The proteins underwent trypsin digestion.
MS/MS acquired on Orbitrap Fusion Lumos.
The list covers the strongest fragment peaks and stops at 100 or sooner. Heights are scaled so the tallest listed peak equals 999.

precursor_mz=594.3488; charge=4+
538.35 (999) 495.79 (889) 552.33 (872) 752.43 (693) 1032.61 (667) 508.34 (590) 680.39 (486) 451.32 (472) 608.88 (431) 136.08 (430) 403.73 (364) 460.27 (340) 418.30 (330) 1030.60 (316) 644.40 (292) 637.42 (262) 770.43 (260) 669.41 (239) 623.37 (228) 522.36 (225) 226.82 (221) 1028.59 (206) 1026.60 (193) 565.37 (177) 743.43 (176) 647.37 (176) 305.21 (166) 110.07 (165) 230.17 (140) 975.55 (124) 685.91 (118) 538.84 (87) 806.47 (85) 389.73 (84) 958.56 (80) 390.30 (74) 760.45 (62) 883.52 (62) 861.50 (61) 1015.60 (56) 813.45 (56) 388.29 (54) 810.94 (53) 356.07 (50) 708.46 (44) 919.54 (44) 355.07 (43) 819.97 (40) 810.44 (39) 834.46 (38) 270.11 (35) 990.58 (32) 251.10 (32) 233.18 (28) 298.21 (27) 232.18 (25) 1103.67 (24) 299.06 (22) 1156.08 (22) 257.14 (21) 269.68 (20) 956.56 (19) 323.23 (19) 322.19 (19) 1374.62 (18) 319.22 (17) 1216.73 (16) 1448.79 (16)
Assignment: [TMTpro]-QVHHIAIIATDYAVSK[TMTpro] 99%
Chemical formula: C96[13C]14H178N24[15N]4O29
Precursor mass error: -0.2 ppm
Share of listed intensity explained: 54%
Cleavages seen: 11 of 15
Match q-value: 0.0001
Residues the ladder does not order: Q1-H4, T10-D11
Peaks accounted for: 110.07 (Imm-H), 136.08 (Imm-Y), 269.68 (y2++), 298.21 (int. IAI), 305.21 (cleaved tag), 319.22 (y3++), 322.19 (int. HIA), 403.73 (b4++), 451.32 (y1), 460.27 (b5++), 495.79 (b6++), 538.35 (y2), 552.33 (b7++), 608.88 (b8++), 637.42 (y3), 644.40 (b9++), 685.91 (b10-H2O++), 708.46 (y4), 743.43 (b11-H2O++), 752.43 (b11++), 919.54 (b5), 990.58 (b6), 1103.67 (b7)
Probable second peptide in the scan: [TMTpro]-INDLTNHFAK[TMTpro] [z=3] - 522.36 (y2), 647.37 (b3), 760.45 (b4), 861.50 (b5), 975.55 (b6)